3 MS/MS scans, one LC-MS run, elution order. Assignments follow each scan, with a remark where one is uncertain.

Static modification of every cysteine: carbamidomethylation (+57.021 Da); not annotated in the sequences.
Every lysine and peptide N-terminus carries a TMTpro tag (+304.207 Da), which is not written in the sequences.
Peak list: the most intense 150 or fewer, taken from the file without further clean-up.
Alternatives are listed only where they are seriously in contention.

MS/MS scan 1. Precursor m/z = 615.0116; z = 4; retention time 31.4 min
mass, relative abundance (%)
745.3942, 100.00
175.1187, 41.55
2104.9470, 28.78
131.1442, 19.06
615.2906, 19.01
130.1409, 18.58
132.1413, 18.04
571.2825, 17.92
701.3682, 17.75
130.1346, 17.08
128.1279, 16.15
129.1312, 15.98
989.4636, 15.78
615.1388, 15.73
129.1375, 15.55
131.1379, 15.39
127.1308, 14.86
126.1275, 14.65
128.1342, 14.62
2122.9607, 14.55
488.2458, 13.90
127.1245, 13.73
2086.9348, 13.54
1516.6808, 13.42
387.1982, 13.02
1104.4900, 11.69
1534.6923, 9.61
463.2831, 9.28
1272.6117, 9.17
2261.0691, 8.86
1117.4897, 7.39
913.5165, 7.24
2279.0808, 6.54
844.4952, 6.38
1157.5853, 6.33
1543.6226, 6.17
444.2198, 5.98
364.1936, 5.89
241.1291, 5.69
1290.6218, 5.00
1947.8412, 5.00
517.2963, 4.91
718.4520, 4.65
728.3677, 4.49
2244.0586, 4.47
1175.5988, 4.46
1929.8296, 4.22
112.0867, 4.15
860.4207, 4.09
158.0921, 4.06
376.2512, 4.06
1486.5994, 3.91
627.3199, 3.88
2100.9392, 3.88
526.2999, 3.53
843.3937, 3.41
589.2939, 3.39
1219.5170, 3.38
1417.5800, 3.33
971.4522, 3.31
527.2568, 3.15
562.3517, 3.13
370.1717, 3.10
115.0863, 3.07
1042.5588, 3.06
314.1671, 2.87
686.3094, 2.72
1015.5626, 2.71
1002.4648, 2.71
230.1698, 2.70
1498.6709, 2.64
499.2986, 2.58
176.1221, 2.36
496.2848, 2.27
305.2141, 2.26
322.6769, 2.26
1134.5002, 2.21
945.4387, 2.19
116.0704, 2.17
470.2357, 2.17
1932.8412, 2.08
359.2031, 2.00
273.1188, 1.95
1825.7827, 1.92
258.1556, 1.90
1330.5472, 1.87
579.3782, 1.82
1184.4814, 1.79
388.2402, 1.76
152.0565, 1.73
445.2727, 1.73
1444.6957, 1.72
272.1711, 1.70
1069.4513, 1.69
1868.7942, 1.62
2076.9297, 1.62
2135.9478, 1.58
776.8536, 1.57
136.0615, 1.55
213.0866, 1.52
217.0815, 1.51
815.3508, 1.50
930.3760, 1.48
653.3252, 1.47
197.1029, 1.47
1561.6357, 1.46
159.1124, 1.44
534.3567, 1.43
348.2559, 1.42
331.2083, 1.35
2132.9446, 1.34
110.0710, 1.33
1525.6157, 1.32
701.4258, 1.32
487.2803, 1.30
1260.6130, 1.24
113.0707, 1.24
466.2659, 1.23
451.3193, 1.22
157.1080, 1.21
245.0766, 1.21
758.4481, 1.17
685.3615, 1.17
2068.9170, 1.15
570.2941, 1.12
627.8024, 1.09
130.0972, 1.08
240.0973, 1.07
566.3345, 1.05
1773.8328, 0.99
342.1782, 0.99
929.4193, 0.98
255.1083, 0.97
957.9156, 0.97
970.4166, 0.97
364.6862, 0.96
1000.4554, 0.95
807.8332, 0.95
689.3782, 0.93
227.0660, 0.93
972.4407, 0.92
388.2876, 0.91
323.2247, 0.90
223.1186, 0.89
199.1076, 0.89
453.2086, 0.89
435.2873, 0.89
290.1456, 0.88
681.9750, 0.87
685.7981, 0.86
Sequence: ASVRGS[Phospho]S[Phospho]EDDEDTRTPDR (0.99)
Modifications: phosphorylation on S6 and phosphorylation on S7; Chemical formula: C84[13C]7H152N28[15N]2O45P2; Cleavages seen: 15 of 17
Interpreted peaks:
  112.09 R-NH3 immonium
  126.13 tag reporter
  127.12 tag reporter
  127.13 tag reporter
  128.13 tag reporter
  128.13 tag reporter
  129.13 tag reporter
  129.14 tag reporter
  130.13 tag reporter
  130.14 tag reporter
  131.14 tag reporter
  131.14 tag reporter
  132.14 tag reporter
  157.11 y1-H2O
  158.09 y1-NH3
  175.12 y1
  176.12 y1+i
  199.11 int(TP)
  213.09 int(PD)
  217.08 int(DT)
  227.07 int(ED-H2O)
  245.08 int(ED)
  258.16 int(TR)
  273.12 y2-NH3
  290.15 y2
  305.21 cleaved tag
  314.17 y5-NH3^2
  322.68 y5^2
  348.26 a1
  359.20 int(TRT)
  364.19 y6-H2O^2
  364.69 y6-NH3^2
  370.17 y3-NH3
  376.25 b1
  387.20 y3
  388.24 b5^2
  435.29 a2
  445.27 b2-H2O
  463.28 b2
  470.24 y4-H2O
  488.25 y4
  534.36 a3
  562.35 b3
  627.32 y5-NH3
  685.80 b10-H3PO4^2
  701.43 b4-NH3
  718.45 b4
  728.37 y6-NH3
  745.39 y6
  758.45 b5-NH3
  807.83 b12-H3PO4^2
  843.39 y7-NH3
  844.50 b6-H3PO4
  860.42 y7
  971.45 y8-H2O
  972.44 y8-NH3
  989.46 y8
  1104.49 y9
  1219.52 y10
  1330.55 y11-H2O
  1417.58 y12-H3PO4

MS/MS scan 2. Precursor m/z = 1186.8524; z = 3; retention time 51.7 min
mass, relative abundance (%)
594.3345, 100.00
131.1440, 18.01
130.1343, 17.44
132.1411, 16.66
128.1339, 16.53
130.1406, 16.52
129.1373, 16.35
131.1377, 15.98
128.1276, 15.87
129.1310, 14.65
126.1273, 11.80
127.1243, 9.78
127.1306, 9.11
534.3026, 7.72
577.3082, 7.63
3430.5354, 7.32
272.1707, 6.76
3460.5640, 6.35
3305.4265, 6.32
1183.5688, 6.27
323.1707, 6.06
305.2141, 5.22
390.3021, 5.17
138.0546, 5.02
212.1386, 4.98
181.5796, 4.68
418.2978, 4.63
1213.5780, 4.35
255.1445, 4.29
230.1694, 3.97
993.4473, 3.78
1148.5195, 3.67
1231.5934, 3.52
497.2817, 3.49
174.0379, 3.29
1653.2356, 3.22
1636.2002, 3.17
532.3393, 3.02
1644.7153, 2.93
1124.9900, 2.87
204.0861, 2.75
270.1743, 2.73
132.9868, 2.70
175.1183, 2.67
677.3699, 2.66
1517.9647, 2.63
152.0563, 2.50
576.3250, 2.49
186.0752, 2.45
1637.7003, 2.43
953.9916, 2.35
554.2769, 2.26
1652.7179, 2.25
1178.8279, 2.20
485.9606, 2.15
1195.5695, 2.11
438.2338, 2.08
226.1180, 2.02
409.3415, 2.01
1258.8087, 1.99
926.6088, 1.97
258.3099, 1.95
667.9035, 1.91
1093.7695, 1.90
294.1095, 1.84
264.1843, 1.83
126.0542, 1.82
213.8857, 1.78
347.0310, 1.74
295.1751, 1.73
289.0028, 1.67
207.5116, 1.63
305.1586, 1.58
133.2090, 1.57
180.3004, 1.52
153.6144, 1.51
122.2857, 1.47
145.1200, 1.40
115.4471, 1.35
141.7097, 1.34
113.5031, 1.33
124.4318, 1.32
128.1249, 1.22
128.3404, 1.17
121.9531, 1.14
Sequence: LNSSSSSSNSSNEREDFDSTSSSST[Phospho]PPQPR (0.60); alternatively none of these (0.40)
Interpreted peaks:
  126.13 tag reporter
  127.12 tag reporter
  127.13 tag reporter
  128.12 tag reporter
  128.13 tag reporter
  128.13 tag reporter
  129.13 tag reporter
  129.14 tag reporter
  130.13 tag reporter
  130.14 tag reporter
  131.14 tag reporter
  131.14 tag reporter
  132.14 tag reporter
  175.12 y1
  226.12 int(PQ)
  255.14 y2-NH3
  272.17 y2
  305.21 cleaved tag
  323.17 int(PPQ)
  390.30 a1
  418.30 b1
  497.28 y4
  532.34 b2
  577.31 y5-NH3
  594.33 y5
  677.37 y6-H3PO4
  993.45 b16^2
  1213.58 y12-H3PO4

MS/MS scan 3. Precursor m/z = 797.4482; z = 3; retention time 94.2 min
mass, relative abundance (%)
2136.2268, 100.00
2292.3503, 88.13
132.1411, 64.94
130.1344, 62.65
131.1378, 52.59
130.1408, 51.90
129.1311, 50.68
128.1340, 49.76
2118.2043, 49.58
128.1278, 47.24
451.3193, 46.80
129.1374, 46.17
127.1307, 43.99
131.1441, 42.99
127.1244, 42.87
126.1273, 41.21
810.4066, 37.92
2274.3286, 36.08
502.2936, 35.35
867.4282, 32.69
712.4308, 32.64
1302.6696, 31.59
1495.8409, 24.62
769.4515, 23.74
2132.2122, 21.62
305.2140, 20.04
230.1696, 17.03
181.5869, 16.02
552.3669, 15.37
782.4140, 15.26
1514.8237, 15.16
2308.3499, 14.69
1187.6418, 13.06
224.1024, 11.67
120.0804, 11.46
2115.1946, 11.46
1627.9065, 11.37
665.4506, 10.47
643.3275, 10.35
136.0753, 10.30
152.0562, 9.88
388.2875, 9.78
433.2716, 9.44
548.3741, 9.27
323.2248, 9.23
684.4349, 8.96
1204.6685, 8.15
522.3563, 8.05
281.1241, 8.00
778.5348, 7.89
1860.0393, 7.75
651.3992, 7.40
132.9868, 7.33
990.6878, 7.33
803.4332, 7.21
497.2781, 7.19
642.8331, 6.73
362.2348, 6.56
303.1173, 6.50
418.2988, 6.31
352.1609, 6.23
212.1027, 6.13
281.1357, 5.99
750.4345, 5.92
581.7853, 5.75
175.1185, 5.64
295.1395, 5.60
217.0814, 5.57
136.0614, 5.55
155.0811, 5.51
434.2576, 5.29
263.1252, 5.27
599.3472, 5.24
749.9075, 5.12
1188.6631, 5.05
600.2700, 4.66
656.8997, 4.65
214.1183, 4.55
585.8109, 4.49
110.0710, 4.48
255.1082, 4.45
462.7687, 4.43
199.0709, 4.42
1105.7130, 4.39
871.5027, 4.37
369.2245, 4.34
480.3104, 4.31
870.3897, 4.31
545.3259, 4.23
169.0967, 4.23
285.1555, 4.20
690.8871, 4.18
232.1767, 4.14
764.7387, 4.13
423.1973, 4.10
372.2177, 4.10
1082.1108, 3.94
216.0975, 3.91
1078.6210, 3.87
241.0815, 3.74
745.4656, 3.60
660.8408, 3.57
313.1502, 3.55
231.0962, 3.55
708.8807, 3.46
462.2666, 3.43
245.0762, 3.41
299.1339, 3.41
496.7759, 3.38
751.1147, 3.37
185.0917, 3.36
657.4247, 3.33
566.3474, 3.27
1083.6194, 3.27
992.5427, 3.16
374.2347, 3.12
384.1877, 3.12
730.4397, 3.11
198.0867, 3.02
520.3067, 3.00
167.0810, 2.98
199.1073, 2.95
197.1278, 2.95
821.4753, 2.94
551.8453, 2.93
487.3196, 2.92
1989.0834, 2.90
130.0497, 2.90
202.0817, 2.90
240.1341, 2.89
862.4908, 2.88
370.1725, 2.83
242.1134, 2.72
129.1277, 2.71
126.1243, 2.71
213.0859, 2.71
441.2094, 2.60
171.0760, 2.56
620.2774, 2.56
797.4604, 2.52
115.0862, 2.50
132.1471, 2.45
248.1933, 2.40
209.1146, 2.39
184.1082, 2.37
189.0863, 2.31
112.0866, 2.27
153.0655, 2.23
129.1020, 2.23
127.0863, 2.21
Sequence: S[Phospho]ASRDRLDDIVILTK (0.60); alternatively SAS[Phospho]RDRLDDIVILTK (0.35)
The doubt is over which residue is modified.
Interpreted peaks, assuming the first:
  112.09 R-NH3 immonium
  126.12 tag reporter
  126.13 tag reporter
  127.12 tag reporter
  127.13 tag reporter
  128.13 tag reporter
  128.13 tag reporter
  129.13 tag reporter
  129.13 tag reporter
  129.14 tag reporter
  130.13 tag reporter
  130.14 tag reporter
  131.14 tag reporter
  131.14 tag reporter
  132.14 tag reporter
  132.15 tag reporter
  305.21 cleaved tag
  451.32 y1
  552.37 y2
  665.45 y3
  745.47 y10^2
  778.53 y4
  803.43 b5-H3PO4
  990.69 y6
  1105.71 y7
  1187.64 b8-H3PO4
  1302.67 b9-H3PO4
  1514.82 b11-H3PO4
  1627.91 b12-H3PO4

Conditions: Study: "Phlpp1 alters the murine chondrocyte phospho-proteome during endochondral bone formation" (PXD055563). Taxon: Mus musculus. Sample conditions: material: chondrocytes; extract: phosphopeptide enriched (Fe-NTA); fraction: 12. Proteolysis: trypsin. Acquisition was done on Orbitrap Fusion Lumos.